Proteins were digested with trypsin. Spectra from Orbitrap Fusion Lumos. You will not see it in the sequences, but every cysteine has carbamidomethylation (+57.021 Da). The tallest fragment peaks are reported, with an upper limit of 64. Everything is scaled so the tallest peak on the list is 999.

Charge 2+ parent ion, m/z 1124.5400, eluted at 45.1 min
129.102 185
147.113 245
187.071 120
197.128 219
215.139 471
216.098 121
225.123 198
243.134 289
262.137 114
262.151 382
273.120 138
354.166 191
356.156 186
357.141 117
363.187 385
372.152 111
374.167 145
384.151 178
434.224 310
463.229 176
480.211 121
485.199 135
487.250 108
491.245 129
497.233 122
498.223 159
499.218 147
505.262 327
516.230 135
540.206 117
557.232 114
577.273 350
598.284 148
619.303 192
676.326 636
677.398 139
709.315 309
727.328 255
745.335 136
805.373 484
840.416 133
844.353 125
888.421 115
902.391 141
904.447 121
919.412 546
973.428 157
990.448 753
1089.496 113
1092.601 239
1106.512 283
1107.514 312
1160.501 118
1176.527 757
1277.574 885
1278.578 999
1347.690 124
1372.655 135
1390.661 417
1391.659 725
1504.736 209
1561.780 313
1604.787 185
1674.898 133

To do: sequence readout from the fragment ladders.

With a charge of 2+, the precursor at m/z 1124.5400 amounts to 2247.065 Da as a neutral molecule.

Series: y; read from: C-terminus; start: water plus a proton (19.018):
y1 147.113: +128.095 = K
y2 262.137: +115.024 = D
y3 363.187: +101.050 = T
y4 434.224: +71.037 = A
y5 505.262: +71.038 = A
y6 619.303: +114.041 = N
y7 676.326: +57.023 = G
y8 805.373: +129.047 = E
y9 919.412: +114.039 = N
y10 990.448: +71.036 = A
y11 1176.527: +186.079 = W
y12 1277.574: +101.047 = T
y13 1390.661: +113.087 = L/I
y15 1604.787: +214.126 = a gap consistent with L/I + T
Spacing between the final y ion and MH+: 643.29 = a gap of unknown composition

Start at 1.007 (a proton) and follow the b series from the N-terminus:
b2 243.134: +242.127 = a gap consistent with E + L/I, or K + N
b ion 516.230: +273.096 = a gap consistent with C(+57.02) + L/I, or S + W
b ion 745.335: +229.105 = a gap consistent with Q + T

The complement of y 1604.787 lies 128.06 from b 516.230: Q
The complement of y 1604.787 lies 101.04 from b 745.335: T
The complement of y 1390.661 lies 113.08 from b 745.335: L/I

These steps get as far as <gap 242.127><gap 273.096>QTLLTWANEGNAATDK, leaving the gaps open. Any L could be I.

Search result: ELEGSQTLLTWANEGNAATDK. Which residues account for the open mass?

EL weighs 242.127, for the gap of 242.127.
EGS weighs 273.096, for the gap of 273.096.
Whole peptide: calculated 2247.066 Da, measured 2247.065.

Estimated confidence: very high
Peaks accounted for:
ion	m/z
y1-H2O+	129.102
y1+	147.113
internal EG	187.071
a2+	215.139
internal SQ	216.098
b2-H2O+	225.123
b2+	243.134
y2+	262.137
internal GSQ	273.120
b3-H2O+	354.166
y3+	363.187
internal ANEG	372.152
internal GSQT	374.167
y4+	434.224
y5-H2O+	487.250
b5-H2O+	498.223
y5+	505.262
b5+	516.230
y6+	619.303
y7+	676.326
b7-H2O+	727.328
b7+	745.335
y8+	805.373
b8-H2O+	840.416
y9-NH3+	902.391
y9+	919.412
y10-NH3+	973.428
y10+	990.448
y11+	1176.527
y12+	1277.574
y12+ isotope	1278.578
y13-H2O+	1372.655
y13+	1390.661
y15+	1604.787